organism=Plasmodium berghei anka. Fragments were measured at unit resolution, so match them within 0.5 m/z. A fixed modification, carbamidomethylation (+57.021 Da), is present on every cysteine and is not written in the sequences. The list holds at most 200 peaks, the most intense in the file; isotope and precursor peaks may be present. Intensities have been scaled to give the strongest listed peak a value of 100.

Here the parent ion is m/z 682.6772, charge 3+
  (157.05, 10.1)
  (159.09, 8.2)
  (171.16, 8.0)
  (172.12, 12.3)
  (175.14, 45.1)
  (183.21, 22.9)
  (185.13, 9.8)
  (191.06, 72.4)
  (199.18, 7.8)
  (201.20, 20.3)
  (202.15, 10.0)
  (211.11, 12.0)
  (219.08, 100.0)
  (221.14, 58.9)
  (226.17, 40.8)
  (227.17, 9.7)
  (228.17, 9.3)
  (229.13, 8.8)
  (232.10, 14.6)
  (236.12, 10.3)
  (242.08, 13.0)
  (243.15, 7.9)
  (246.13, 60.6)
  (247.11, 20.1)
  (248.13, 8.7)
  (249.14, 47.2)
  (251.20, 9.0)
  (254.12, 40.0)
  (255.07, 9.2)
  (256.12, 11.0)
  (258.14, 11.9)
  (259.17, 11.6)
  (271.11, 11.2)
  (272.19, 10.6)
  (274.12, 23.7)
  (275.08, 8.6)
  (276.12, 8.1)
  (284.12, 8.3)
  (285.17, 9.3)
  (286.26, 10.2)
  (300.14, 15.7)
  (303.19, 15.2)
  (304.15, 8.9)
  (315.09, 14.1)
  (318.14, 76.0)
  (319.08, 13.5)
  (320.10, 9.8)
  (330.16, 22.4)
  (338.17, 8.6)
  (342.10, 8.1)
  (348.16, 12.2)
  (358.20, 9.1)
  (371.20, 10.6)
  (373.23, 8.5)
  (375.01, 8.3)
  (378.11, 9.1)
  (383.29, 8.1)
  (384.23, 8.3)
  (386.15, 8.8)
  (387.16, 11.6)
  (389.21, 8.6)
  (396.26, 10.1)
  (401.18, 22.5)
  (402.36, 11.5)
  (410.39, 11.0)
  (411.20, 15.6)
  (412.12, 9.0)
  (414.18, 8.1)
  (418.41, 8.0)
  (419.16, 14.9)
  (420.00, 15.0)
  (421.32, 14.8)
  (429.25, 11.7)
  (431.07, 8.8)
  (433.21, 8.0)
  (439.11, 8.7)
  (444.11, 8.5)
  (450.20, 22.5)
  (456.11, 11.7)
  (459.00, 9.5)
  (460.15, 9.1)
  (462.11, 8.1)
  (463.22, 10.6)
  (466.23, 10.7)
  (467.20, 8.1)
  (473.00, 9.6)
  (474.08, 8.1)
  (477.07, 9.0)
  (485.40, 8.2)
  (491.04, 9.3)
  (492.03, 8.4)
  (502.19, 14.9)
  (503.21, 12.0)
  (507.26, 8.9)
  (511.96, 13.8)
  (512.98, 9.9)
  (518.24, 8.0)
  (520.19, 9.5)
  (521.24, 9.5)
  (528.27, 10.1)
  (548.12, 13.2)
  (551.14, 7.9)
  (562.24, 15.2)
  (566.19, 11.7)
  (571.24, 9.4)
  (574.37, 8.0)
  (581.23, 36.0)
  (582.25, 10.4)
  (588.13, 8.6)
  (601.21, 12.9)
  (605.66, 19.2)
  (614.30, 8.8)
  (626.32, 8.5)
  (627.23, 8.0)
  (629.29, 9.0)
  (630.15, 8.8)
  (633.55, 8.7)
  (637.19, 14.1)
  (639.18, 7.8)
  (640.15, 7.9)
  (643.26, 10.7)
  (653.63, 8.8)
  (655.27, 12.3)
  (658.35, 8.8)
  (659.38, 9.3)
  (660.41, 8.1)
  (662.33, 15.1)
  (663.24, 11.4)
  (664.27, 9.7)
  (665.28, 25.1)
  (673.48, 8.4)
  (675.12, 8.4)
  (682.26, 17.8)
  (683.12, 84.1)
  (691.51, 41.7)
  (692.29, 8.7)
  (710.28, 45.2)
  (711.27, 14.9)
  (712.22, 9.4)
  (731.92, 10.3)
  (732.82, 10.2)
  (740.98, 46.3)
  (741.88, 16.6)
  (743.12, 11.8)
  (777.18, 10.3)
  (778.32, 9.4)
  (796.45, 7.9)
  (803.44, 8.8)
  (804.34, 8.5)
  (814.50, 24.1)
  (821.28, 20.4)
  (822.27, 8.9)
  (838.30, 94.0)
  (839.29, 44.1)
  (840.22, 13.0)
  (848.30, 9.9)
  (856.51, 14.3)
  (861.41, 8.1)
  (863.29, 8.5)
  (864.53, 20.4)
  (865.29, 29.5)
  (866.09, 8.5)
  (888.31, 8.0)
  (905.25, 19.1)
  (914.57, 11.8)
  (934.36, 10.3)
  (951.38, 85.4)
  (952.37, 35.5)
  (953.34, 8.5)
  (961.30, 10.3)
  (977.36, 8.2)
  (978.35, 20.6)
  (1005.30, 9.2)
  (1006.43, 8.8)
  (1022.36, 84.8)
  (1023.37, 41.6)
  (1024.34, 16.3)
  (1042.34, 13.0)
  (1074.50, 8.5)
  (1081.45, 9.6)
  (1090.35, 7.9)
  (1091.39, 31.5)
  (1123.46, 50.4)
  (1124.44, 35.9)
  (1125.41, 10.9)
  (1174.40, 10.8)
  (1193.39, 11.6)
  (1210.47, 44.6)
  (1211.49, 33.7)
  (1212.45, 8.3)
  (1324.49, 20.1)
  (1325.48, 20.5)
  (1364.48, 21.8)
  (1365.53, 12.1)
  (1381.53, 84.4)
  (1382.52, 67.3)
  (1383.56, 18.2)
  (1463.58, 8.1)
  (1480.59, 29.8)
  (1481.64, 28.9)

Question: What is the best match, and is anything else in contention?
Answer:
* M(ox)AVTFVGNSTAIQEMFKR 99%

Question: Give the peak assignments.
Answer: 175.14 y1 | 191.06 a2 | 219.08 b2 | 303.19 y2 | 318.14 b3 | 419.16 b4 | 433.21 y3-17 | 450.20 y3 | 462.11 b9^2+ | 548.12 b5-18 or b11^2+ | 562.24 y9^2+ | 566.19 b5 | 581.23 y4 | 582.25 y4 13C | 605.66 y10^2+ | 665.28 b6 | 691.51 y12^2+ | 710.28 y5 | 711.27 y5 13C | 740.98 y13^2+ | 814.50 y14^2+ | 821.28 y6-17 | 822.27 y6-17 13C | 838.30 y6 | 839.29 y6 13C | 914.57 y16^2+ | 934.36 y7-17 | 951.38 y7 | 952.37 y7 13C | 1022.36 y8 | 1023.37 y8 13C | 1123.46 y9 | 1124.44 y9 13C | 1210.47 y10 | 1211.49 y10 13C | 1324.49 y11 | 1325.48 y11 13C | 1381.53 y12 | 1382.52 y12 13C | 1480.59 y13 | 1481.64 y13 13C

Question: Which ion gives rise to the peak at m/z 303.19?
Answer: The annotation at m/z 303.19 is y2, which stands for the last 2 residues (KR), charge 1+.

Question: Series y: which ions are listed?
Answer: y1, y2, y3, y4, y5, y6, y7, y8, y9, y10, y11, y12, y13, y14 and y16.